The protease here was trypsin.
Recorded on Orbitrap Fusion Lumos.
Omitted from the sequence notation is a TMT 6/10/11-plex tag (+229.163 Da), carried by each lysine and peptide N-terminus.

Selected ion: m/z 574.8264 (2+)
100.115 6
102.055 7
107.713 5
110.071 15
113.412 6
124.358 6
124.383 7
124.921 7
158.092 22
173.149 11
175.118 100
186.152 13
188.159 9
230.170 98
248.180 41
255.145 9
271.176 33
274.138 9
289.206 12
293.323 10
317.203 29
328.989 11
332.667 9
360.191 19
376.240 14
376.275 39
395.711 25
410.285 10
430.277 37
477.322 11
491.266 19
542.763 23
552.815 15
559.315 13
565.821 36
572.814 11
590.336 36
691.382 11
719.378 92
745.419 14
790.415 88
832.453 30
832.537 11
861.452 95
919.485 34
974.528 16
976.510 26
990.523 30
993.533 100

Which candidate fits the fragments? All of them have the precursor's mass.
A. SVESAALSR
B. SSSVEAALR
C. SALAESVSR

Candidate B. Matched b and y ion counts: 4 for A, 12 for B and 4 for C.

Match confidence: 0.99
Assigned peaks: 175.118 = y1+, 430.277 = y4+, 559.315 = y5+, 745.419 = y7+, 832.453 = y8+, 317.203 = b1+, 491.266 = b3+, 590.336 = b4+, 719.378 = b5+, 790.415 = b6+, 861.452 = b7+, 974.528 = b8+, 158.092 = y1-NH3+, 271.176 = y2-NH3+, 289.206 = a1+, 376.240 = a2+, 691.382 = a5+, 565.821 = prec-H2O++, 274.138 = int. SSV, 102.055 = Imm-E, 230.170 = tag ion